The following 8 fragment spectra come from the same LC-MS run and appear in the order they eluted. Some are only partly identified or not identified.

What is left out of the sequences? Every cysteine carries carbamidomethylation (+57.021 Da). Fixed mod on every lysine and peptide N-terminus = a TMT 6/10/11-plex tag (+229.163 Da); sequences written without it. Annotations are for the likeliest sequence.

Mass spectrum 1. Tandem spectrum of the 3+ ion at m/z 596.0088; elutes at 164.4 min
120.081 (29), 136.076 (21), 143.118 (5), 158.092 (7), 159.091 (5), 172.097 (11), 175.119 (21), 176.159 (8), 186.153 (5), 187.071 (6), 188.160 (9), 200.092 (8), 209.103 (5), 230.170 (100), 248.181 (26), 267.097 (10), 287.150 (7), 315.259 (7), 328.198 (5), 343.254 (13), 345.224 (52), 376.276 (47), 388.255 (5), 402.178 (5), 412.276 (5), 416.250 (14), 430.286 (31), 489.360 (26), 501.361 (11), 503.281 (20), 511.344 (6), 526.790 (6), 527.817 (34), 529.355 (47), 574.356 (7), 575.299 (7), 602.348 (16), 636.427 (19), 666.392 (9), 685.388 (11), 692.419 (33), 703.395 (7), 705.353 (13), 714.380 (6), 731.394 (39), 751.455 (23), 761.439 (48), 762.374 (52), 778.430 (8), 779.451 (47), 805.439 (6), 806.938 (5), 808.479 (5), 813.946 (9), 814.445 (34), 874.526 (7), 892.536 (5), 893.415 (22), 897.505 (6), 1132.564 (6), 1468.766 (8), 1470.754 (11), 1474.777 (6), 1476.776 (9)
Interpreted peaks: {"376.276": "y1", "489.360": "y2", "636.427": "y3", "751.455": "y4", "527.817": "y6++", "685.388": "y9++", "416.250": "b1", "503.281": "b2", "602.348": "b3", "731.394": "b4", "575.299": "b7++", "1132.564": "b7-NH3", "388.255": "a1", "574.356": "a3", "703.395": "a4", "120.081": "F immonium", "159.091": "W immonium", "230.170": "tag ion"}
Rank 1: WSVEFRDFLK selected as M+1 - 99%
Calculated mass: 1784.0027 Da

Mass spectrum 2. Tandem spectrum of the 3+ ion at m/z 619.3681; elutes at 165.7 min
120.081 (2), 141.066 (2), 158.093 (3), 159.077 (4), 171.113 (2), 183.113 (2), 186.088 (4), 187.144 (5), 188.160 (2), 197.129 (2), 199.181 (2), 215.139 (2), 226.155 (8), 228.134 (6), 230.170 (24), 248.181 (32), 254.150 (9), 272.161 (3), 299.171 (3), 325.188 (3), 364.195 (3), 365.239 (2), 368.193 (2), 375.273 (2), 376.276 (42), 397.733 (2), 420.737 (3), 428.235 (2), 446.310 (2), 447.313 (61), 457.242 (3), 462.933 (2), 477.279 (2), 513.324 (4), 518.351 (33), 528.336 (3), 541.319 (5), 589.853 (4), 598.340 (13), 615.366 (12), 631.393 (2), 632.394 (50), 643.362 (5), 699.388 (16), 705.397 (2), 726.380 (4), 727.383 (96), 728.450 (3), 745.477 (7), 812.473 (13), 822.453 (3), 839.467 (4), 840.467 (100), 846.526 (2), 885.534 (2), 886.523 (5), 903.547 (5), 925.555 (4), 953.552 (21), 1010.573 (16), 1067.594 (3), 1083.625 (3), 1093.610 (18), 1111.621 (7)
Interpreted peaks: {"376.276": "y1", "447.313": "y2", "518.351": "y3", "632.394": "y4", "745.477": "y5", "846.526": "y6", "903.547": "y7", "428.235": "b2", "541.319": "b3", "598.340": "b4", "727.383": "b5", "840.467": "b6", "953.552": "b7", "1010.573": "b8", "1111.621": "b9", "615.366": "y4-NH3", "728.450": "y5-NH3", "885.534": "y7-H2O", "886.523": "y7-NH3", "822.453": "b6-H2O", "1093.610": "b9-H2O", "513.324": "a3", "699.388": "a5", "812.473": "a6", "925.555": "a7", "1083.625": "a9", "141.066": "internal-GT-H2O", "158.093": "internal-NA-CO", "159.077": "internal-GT", "171.113": "internal-LG", "186.088": "internal-NA", "187.144": "internal-TL-CO", "197.129": "internal-TL-H2O", "215.139": "internal-TL", "228.134": "internal-LN", "254.150": "internal-IGT-H2O", "272.161": "internal-IGT", "299.171": "internal-LNA", "230.170": "tag ion"}
Rank 1: Q[-17.0265]SLGELIGTLNAAK - 70%

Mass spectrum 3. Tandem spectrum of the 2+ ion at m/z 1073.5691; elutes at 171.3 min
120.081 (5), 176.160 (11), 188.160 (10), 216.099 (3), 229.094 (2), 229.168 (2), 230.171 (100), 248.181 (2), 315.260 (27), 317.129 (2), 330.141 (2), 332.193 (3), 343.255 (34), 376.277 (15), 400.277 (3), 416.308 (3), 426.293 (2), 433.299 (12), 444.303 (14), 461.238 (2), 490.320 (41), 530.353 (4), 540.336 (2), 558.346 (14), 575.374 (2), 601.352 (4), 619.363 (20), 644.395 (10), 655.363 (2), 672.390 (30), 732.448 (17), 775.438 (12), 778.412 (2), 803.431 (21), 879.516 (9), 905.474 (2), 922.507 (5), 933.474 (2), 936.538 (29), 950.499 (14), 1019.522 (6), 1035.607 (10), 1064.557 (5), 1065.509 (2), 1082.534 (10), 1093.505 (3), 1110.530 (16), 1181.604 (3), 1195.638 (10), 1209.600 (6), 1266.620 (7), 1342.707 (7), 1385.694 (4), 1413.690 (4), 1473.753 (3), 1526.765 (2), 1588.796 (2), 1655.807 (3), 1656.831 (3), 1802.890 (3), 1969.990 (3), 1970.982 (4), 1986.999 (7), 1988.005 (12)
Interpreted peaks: {"376.277": "y1", "433.299": "y2", "490.320": "y3", "619.363": "y4", "732.448": "y5", "879.516": "y6", "936.538": "y7", "1035.607": "y8", "1195.638": "y9", "1342.707": "y10", "1473.753": "y11", "1802.890": "y14", "343.255": "b1", "444.303": "b2", "558.346": "b3", "672.390": "b4", "803.431": "b5", "950.499": "b6", "1110.530": "b7", "1209.600": "b8", "1266.620": "b9", "1413.690": "b10", "1526.765": "b11", "1655.807": "b12", "601.352": "y4-H2O", "426.293": "b2-H2O", "540.336": "b3-H2O", "655.363": "b4-NH3", "933.474": "b6-NH3", "1093.505": "b7-NH3", "315.260": "a1", "416.308": "a2", "530.353": "a3", "644.395": "a4", "775.438": "a5", "922.507": "a6", "1082.534": "a7", "1181.604": "a8", "1385.694": "a10", "1064.557": "precursor-NH3++", "216.099": "internal-TN", "229.094": "internal-NN", "317.129": "internal-CVG", "330.141": "internal-TNN", "120.081": "F immonium", "230.171": "tag ion"}
Rank 1: ITNNMFCVGFLEGGK selected as M+1 - 99%
Calculated mass: 2144.1164 Da

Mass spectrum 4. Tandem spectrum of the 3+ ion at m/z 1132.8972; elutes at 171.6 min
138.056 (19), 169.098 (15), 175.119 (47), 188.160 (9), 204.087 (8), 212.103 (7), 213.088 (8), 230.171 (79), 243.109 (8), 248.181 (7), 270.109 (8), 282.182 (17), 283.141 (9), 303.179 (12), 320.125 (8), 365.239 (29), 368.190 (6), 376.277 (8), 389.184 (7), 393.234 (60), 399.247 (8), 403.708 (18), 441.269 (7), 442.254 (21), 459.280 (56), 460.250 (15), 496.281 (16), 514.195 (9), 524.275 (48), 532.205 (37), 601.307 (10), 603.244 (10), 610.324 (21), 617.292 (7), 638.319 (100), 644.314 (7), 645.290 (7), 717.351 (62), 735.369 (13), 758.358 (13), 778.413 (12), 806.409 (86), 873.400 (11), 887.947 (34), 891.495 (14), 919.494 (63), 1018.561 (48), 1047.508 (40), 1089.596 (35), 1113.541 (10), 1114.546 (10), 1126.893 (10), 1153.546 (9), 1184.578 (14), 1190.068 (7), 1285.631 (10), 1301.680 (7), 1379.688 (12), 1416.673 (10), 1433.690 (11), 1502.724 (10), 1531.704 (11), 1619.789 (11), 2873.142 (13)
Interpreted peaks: {"175.119": "y1", "459.280": "y3", "601.307": "y11++", "1433.690": "y13", "717.351": "y13++", "887.947": "y16++", "1047.508": "y19++", "1153.546": "y21++", "393.234": "b1", "524.275": "b2", "638.319": "b3", "735.369": "b4", "806.409": "b5", "919.494": "b6", "1018.561": "b7", "1089.596": "b8", "1301.680": "b10", "441.269": "y3-H2O", "442.254": "y3-NH3", "644.314": "y5-NH3", "758.358": "y6-NH3", "1113.541": "y10-NH3", "1184.578": "y11-NH3", "1285.631": "y12-NH3", "1416.673": "y13-NH3", "1531.704": "y14-NH3", "365.239": "a1", "496.281": "a2", "610.324": "a3", "778.413": "a5", "891.495": "a6", "169.098": "internal-PA", "212.103": "internal-NP", "213.088": "internal-PD", "243.109": "internal-GGQ", "270.109": "internal-PDG", "282.182": "internal-PAI", "283.141": "internal-NPA", "320.125": "internal-DGF", "532.205": "internal-PDGFD", "645.290": "internal-PDGFDI", "230.171": "tag ion", "1114.546": "y10-NH3 isotope"}
Rank 1: YMNPAIVAPDGFDIIDMTAGGQINSDQRR selected as M+2 - 99%
Calculated mass: 3393.6648 Da

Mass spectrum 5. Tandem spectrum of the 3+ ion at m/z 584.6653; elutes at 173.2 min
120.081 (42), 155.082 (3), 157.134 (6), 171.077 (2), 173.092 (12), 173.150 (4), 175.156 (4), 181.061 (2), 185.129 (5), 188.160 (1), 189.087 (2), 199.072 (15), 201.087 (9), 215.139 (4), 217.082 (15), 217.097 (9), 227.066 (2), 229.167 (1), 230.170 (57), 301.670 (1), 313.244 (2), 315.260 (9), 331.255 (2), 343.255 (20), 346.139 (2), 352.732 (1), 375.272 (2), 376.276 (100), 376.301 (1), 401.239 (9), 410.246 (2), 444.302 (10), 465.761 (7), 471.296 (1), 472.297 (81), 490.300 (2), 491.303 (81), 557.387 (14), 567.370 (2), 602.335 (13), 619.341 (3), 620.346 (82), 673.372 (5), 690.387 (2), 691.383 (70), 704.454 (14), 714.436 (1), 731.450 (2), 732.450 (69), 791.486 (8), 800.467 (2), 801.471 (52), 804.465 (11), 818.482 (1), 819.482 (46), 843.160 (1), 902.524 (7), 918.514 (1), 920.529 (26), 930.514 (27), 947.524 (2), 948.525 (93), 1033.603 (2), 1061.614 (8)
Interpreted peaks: {"376.276": "y1", "491.303": "y2", "620.346": "y3", "691.383": "y4", "804.465": "y5", "343.255": "b1", "472.297": "b2", "732.450": "b4", "819.482": "b5", "948.525": "b6", "1061.614": "b7", "602.335": "y3-H2O", "301.670": "y3-H2O++", "673.372": "y4-H2O", "567.370": "b3-H2O", "714.436": "b4-H2O", "801.471": "b5-H2O", "930.514": "b6-H2O", "315.260": "a1", "444.302": "a2", "557.387": "a3", "704.454": "a4", "791.486": "a5", "920.529": "a6", "157.134": "internal-LA-CO", "173.092": "internal-AE-CO", "185.129": "internal-LA", "189.087": "internal-SE-CO", "199.072": "internal-SE-H2O", "201.087": "internal-AE", "217.082": "internal-SE", "120.081": "F immonium", "230.170": "tag ion"}
Rank 1: LELFSELAEDK - 99%
Calculated mass: 1750.9759 Da
Precursor mass error: -1.0 ppm
Specificity: one end was not made by the enzyme

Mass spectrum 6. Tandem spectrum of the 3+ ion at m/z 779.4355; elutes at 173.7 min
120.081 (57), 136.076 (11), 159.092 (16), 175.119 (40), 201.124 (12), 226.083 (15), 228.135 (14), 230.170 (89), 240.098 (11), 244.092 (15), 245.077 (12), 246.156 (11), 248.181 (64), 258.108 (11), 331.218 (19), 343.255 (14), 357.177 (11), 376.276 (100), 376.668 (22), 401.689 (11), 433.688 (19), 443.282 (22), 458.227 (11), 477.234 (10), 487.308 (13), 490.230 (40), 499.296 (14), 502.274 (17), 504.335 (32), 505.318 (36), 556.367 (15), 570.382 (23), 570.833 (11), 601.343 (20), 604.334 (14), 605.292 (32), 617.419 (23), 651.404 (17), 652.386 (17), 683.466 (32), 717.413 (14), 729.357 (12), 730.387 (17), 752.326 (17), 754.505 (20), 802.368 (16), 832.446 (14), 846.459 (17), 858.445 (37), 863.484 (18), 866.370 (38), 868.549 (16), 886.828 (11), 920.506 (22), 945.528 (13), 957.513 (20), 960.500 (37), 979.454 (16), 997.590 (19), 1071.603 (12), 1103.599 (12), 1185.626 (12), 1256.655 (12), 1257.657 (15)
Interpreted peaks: {"376.276": "y1", "504.335": "y2", "651.404": "y3", "863.484": "y5", "920.506": "y6", "331.218": "b1", "832.446": "b5", "945.528": "b6", "1103.599": "b8", "487.308": "y2-NH3", "846.459": "y5-NH3", "120.081": "F immonium", "159.092": "W immonium", "230.170": "tag ion"}
Rank 1: TW[+15.9949]IEGLTGLSIGPDFQK - 65%

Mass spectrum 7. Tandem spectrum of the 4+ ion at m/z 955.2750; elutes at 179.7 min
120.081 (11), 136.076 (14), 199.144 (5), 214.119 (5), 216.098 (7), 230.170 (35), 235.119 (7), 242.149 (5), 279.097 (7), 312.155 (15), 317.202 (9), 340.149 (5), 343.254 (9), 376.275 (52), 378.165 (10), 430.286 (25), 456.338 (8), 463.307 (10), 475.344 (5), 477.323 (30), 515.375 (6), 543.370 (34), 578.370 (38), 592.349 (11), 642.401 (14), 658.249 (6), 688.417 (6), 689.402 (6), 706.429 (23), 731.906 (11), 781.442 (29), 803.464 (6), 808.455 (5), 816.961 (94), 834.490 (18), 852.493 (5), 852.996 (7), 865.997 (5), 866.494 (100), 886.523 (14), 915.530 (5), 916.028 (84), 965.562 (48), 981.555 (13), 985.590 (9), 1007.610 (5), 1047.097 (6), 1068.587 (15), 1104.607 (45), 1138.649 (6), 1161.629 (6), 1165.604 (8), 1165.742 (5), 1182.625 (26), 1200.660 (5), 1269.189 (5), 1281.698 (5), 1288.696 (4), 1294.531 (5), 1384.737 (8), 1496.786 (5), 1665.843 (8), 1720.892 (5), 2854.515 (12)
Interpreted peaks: {"376.275": "y1", "477.323": "y2", "578.370": "y3", "706.429": "y4", "834.490": "y5", "981.555": "y6", "1068.587": "y7", "1182.625": "y8", "1281.698": "y9", "1496.786": "y11", "317.202": "b1", "430.286": "b2", "543.370": "b3", "731.906": "b11++", "781.442": "b12++", "816.961": "b13++", "866.494": "b14++", "916.028": "b15++", "965.562": "b16++", "1047.097": "b17++", "1104.607": "b18++", "688.417": "y4-H2O", "689.402": "y4-NH3", "1165.604": "y8-NH3", "985.590": "b7-H2O", "808.455": "b13-NH3++", "515.375": "a3", "199.144": "internal-VV", "214.119": "internal-NV", "216.098": "internal-TN", "279.097": "internal-YD", "378.165": "internal-VYD", "120.081": "F immonium", "136.076": "Y immonium", "230.170": "tag ion"}
Rank 1: SLIPSYIRDSTVAVVVYDITNVNSFQQTTK selected as M+1 - 90%; else SLIPSYIRDSTVAVVVYDITN[+0.9840]VNSFQQTTK - 10%
Deamidation and a 13C precursor both add about 1 Da.
Calculated mass: 3816.0715 Da

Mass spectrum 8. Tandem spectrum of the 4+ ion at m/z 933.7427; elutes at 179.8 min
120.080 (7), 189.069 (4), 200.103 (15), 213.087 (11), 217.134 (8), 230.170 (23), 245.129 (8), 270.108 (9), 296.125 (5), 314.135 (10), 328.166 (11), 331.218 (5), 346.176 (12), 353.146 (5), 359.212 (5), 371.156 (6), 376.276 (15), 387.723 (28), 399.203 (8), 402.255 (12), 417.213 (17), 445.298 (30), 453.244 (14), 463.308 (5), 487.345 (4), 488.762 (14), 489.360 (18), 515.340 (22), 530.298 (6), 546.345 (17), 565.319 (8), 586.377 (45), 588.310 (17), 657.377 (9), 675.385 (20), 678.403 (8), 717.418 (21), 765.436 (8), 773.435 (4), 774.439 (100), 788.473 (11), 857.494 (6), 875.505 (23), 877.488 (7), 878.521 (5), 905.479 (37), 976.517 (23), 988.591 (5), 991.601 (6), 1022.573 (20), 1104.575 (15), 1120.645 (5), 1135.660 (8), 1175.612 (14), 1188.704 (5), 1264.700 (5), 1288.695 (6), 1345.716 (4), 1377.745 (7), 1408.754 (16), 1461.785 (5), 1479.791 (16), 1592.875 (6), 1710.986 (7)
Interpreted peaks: {"376.276": "y1", "463.308": "y2", "331.218": "b1", "402.255": "b2", "515.340": "b3", "586.377": "b4", "717.418": "b5", "774.439": "b6", "905.479": "b7", "976.517": "b8", "1104.575": "b9", "1175.612": "b10", "1288.695": "b11", "1345.716": "b12", "445.298": "y2-H2O", "546.345": "y3-CH4SO", "675.385": "y4-CH4SO", "788.473": "y5-CH4SO", "875.505": "y6-CH4SO", "1022.573": "y7-CH4SO", "1135.660": "y8-CH4SO", "1264.700": "y9-CH4SO", "1408.754": "y11-CH4SO", "1479.791": "y12-CH4SO", "1592.875": "y13-CH4SO", "487.345": "a3", "877.488": "a7", "189.069": "internal-MG", "200.103": "internal-AQ", "213.087": "internal-PD", "217.134": "internal-PF-CO", "245.129": "internal-PF", "270.108": "internal-GPD", "296.125": "internal-PDT-H2O", "314.135": "internal-PDT", "328.166": "internal-TPF-H2O", "346.176": "internal-TPF", "371.156": "internal-GPDT", "417.213": "internal-PFTA", "530.298": "internal-PFTAI", "120.080": "F immonium", "230.170": "tag ion"}
Rank 1: TAIAMGMAQALGPDTPFTAIAGSEIFSLEM[+15.9949]SK selected as M+1 - 75%; else TAIAMGMAQALGP[+15.9949]DTPFTAIAGSEIFSLEMSK selected as M+1 - 5%; else TAIAMGMAQALGPDTP[+15.9949]FTAIAGSEIFSLEMSK selected as M+1 - 5%
Too few site-determining ions to place the modification firmly.

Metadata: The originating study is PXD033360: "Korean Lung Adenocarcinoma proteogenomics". The sample was taken from Homo sapiens. Proteogenomic study of lung adenocarcinoma in never-smokers lacking EGFR and ALK alterations, integrating genome, transcriptome and TMT-based proteome and phosphoproteome of tumors and adjacent normal tissue. Tumors were classified into proliferation, immune, angiogenesis and metabolism subgroups with distinct outcomes. Each run is one high-pH fraction of a TMT 10-plex set mixing several patients' samples. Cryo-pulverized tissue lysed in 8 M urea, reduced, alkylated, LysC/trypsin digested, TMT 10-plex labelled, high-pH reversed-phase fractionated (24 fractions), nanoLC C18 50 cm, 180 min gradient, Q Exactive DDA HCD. The sample: material: lung tissue; clinical group: never-smoker lung adenocarcinoma without EGFR or ALK alteration; extract: tryptic peptides, high-pH reversed-phase fraction, global proteome; fraction: 21. Protein cleavage by trypsin. Fragmentation: HCD; instrument: Q Exactive.